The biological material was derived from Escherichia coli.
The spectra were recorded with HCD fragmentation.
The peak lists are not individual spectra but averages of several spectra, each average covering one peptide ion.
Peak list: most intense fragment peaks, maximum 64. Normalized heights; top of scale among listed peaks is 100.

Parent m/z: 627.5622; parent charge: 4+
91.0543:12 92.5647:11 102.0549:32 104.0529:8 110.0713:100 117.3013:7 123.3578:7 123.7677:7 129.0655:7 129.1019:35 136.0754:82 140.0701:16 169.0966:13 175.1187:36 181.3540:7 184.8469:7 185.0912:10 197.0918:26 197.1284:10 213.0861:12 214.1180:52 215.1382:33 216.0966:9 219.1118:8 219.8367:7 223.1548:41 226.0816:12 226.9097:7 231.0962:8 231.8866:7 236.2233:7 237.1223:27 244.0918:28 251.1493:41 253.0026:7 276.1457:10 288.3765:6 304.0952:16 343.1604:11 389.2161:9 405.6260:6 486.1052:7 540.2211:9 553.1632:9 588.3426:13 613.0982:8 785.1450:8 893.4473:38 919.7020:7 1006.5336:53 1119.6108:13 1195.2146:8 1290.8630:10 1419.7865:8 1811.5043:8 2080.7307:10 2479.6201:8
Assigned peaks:
- 110.0713: H immonium
- 136.0754: Y immonium
- 1006.5336: y9
- 214.1180: b2
- 251.1493: int(HL)
- 223.1548: int(HL-CO)
- 893.4473: y8
- 175.1187: y1
- 102.0549: E immonium
- 244.0918: int(NE)
- 197.0918: b2-NH3
- 304.0952: int(MDG)
- 588.3426: y5
- 1119.6108: y10
- 226.0816: int(NE-H2O)
- 213.0861: int(ET-H2O)
- 343.1604: b3
- 216.0966: int(NE-CO)
- 389.2161: y3
- 231.0962: int(ET)
- 104.0529: M immonium
Best match: VNEIETYMDGVHLICTTAKVDR
Conf.: 0.90
Monoisotopic mass: 2506.2196 Da
Explained intensity: 63%
Bonds covered: 8 of 21
Source protein: PTS system galactitol-specific EIIB component (gatB, P37188)
Protein's organism: Escherichia coli
Order not fixed by the main ion series: V1-N2, I4-H12, C15-T17, A18-K19, V20-D21